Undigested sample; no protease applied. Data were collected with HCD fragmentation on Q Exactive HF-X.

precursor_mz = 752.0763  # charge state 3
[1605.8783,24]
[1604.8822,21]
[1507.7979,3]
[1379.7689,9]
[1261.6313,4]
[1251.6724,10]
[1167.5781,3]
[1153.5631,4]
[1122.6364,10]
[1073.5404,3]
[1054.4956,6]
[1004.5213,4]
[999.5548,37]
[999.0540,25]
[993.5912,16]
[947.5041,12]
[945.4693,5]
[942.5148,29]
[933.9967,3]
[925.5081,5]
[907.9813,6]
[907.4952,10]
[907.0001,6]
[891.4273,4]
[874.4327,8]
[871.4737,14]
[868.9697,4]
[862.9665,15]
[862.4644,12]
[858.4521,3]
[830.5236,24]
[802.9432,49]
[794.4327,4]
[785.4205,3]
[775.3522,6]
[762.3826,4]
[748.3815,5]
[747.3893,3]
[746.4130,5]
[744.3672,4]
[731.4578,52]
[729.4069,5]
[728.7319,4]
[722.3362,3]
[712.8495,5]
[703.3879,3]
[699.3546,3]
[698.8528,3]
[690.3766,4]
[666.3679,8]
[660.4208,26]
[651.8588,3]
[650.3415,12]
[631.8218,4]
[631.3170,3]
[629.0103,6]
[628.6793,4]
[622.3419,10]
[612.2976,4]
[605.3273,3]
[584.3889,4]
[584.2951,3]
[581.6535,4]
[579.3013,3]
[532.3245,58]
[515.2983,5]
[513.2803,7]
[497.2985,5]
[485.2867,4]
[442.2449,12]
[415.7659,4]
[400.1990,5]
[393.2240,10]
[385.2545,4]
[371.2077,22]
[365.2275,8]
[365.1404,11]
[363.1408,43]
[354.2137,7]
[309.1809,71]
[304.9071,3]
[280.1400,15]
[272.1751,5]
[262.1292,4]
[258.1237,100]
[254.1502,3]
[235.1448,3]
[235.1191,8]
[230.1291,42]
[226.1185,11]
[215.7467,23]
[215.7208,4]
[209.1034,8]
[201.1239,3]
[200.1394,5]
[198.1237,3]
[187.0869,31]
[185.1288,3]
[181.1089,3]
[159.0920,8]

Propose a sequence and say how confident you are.
AWIAAHPQKEEYVAKPLRF
Conf.: 0.99

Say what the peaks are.
159.0920: imm. W, 181.1089: internal AH-CO, 185.1288: internal IA, 198.1237: internal PQ-CO, 200.1394: internal AK, 209.1034: internal AH, 226.1185: internal PQ, 230.1291: a2, 235.1191: internal HP, 258.1237: b2, 280.1400: internal AAH, 354.2137: internal PQK, 371.2077: b3, 393.2240: internal IAAH, 415.7659: y7²⁺, 442.2449: b4, 485.2867: a5, 497.2985: y8²⁺, 513.2803: b5, 515.2983: y4-NH3, 532.3245: y4, 612.2976: internal PQKEE, 622.3419: a6, 628.6793: y16³⁺, 629.0103: y16³⁺ isotope, 631.3170: b11²⁺, 631.8218: b11²⁺ isotope, 650.3415: b6, 660.4208: y5, 666.3679: y17³⁺, 712.8495: b12²⁺, 731.4578: y6, 747.3893: b7, 762.3826: b13²⁺, 794.4327: y13-NH3²⁺, 802.9432: y13²⁺, 830.5236: y7, 862.4644: y14-H2O²⁺, 862.9665: y14-NH3²⁺, 871.4737: y14²⁺, 907.0001: y15²⁺, 907.4952: y15²⁺ isotope, 933.9967: y16-NH3²⁺, 942.5148: y16²⁺, 993.5912: y8, 999.0540: y17²⁺, 999.5548: y17²⁺ isotope, 1122.6364: y9, 1251.6724: y10, 1261.6313: b11, 1379.7689: y11, 1604.8822: y13, 1605.8783: y13 isotope